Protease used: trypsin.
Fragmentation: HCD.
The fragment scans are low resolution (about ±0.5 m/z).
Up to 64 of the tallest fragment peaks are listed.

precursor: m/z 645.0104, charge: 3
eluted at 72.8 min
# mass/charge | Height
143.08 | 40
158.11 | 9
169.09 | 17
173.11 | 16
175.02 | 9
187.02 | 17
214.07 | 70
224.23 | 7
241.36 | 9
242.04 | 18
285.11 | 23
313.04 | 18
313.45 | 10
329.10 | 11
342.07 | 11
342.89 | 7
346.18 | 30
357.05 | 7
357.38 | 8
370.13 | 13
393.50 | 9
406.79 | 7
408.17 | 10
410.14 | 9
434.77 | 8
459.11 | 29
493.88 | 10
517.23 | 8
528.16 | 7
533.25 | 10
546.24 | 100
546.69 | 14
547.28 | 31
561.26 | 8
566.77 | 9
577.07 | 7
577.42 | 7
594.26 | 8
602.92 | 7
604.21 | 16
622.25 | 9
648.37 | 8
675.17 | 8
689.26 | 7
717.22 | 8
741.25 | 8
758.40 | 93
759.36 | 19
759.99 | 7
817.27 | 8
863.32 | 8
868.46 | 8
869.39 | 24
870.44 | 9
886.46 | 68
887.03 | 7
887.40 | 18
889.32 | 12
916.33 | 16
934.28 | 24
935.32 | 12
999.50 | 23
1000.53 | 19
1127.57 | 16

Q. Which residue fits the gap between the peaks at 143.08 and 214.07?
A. Here the gap is 70.99, a match for alanine (A) with its residue mass of 71.04.

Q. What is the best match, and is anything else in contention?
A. AAAVSSGFDGAIQLVSLNGR (prob. 99%)

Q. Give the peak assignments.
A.
  175.02 y1
  346.18 y3
  546.24 y5
  758.40 y7
  886.46 y8
  999.50 y9
  1127.57 y11
  622.25 y12++
  143.08 b2
  214.07 b3
  313.04 b4
  863.32 b10
  934.28 b11
  329.10 y3-NH3
  528.16 y5-H2O
  868.46 y8-H2O
  869.39 y8-NH3
  887.03 y18-H2O++
  916.33 b11-H2O
  285.11 a4
  759.36 y7 13C
  870.44 y8-NH3 13C
  935.32 b11 13C

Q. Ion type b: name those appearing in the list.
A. b2, b3, b4, b10 and b11.

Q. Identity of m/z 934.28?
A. The peak at m/z 934.28 belongs to b11, i.e. the first 11 residues (AAAVSSGFDGA), charge 1+.

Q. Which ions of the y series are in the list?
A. y1, y3, y5, y7, y8, y9, y11 and y12.

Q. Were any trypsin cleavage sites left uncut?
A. None present.